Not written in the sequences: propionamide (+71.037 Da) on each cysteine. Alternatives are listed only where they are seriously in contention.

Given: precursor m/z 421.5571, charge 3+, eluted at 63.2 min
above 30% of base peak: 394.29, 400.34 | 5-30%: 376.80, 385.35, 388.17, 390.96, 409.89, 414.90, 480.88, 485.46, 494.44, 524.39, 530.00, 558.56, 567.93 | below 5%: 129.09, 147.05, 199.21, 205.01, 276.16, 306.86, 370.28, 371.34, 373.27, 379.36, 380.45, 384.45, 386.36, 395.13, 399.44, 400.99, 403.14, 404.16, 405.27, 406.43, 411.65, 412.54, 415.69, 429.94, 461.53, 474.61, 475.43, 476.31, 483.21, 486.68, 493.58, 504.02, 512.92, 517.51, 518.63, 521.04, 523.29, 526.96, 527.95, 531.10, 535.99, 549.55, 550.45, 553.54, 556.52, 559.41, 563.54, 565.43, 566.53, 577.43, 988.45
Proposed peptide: M[Oxidation]GAEVFHSLKK 99%
Precursor error: +0.5 ppm
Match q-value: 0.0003
Taxon: Clostridioides difficile
Neutral mass: 1261.649 Da
Fragment assignments:
| m/z | ion |
|---|---|
| 475.43 | y4 |
| 494.44 | y8^2 |
| 530.00 | y9^2 +A |
| 558.56 | y10^2 +G |
| 394.29 | b7^2 |

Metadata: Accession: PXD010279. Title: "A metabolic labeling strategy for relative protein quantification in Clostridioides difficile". This one is from Clostridioides difficile 630. Experimental condition: strain: 630Δerm; material: cells; extract: cytosolic protein fraction; medium: brain heart infusion (BHI) complex medium; time: late exponential phase; internal standard: 15N-labelled cells grown on 15N-CDCM. enzyme=trypsin. Instrument = LTQ Orbitrap Velos; fragmentation = CID. Fragment tolerance: 0.5 m/z.